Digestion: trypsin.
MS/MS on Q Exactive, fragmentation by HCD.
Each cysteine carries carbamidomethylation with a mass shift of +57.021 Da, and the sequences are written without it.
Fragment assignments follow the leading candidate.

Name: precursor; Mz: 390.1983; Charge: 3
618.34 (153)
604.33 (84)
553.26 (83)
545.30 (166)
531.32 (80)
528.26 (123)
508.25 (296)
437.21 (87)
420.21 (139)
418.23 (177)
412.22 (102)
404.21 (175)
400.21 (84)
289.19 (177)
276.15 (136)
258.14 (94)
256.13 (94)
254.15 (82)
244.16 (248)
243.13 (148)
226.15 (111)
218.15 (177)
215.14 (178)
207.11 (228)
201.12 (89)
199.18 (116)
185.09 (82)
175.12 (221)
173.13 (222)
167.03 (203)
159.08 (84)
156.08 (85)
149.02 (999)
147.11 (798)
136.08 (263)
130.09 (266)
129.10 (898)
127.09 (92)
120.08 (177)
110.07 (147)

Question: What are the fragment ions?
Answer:
129.10 → y_1-H2O
147.11 → y_1
130.09 → y_1-NH3
244.16 → y_2
173.13 → a_2
110.07 → imm H
420.21 → y_7 2+
528.26 → y_9 2+
226.15 → y_2-H2O
201.12 → b_2

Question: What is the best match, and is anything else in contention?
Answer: LSEHTEDLPK (0.99)

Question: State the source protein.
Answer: Negative elongation factor A (NELFA, Q9H3P2), residues 482 to 491.

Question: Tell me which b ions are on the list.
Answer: b2.